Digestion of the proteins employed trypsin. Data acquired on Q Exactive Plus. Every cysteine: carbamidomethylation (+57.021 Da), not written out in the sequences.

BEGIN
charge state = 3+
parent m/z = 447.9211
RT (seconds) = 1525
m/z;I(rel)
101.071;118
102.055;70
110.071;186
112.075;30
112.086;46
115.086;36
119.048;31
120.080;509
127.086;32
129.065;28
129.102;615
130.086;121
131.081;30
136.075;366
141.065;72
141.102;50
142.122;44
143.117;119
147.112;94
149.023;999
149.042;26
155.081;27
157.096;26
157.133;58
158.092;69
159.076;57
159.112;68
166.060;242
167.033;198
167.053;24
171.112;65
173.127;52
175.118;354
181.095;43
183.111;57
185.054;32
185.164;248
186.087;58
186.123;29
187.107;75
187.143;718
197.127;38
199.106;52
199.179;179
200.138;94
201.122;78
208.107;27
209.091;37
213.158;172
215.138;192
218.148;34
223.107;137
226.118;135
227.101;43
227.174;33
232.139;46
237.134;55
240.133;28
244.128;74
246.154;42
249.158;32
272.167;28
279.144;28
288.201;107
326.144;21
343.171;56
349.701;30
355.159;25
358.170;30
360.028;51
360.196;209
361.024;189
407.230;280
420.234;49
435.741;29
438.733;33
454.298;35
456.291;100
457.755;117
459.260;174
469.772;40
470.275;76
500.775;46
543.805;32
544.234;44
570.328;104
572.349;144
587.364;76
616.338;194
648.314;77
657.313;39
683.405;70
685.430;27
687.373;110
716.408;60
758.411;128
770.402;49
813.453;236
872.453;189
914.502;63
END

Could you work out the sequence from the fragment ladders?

The neutral mass of the precursor (m/z 447.9211, 3+) is 1340.741 Da.

y ladder as read from the C-terminus, with water plus a proton (19.018) as the base:
y1 175.118: +156.100 = R
y2 246.154: +71.036 = A
y3 360.196: +114.042 = N
y4 459.260: +99.064 = V
y5 572.349: +113.089 = L/I
y6 687.373: +115.024 = D
y7 758.411: +71.038 = A
y8 872.453: +114.042 = N
How far from the last y ion to MH+? 469.30 = a gap, not read here

Starting from a proton (1.007), the b series reads from the N-terminus:
b2 227.174: +226.167 = a gap consistent with L/I + L/I
b(n) 770.402: +543.228 = a gap, not read here

Between the cleavages of b 227.174 and y 872.453, by the precursor mass: 243.13 = a gap that could be D + K, or R + S

So far the sequence reads [226.167 Da][243.13 Da]NADLVNAR, with masses in place of the unread parts. Each L may be isoleucine.

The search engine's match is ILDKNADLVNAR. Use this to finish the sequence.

226.167 = IL (calculated 226.168)
243.13 = DK (calculated 243.122)
Total: 1340.741 Da calculated, 1340.741 Da from the precursor.

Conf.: very high
Assigned peaks: 112.086 immonium R-17, 158.092 y1-17, 175.118 y1, 199.179 a2, 227.174 b2, 246.154 y2, 343.171 y3-17, 360.196 y3, 459.260 y4, 500.775 y9^2+, 572.349 y5, 687.373 y6, 758.411 y7, 770.402 b7, 872.453 y8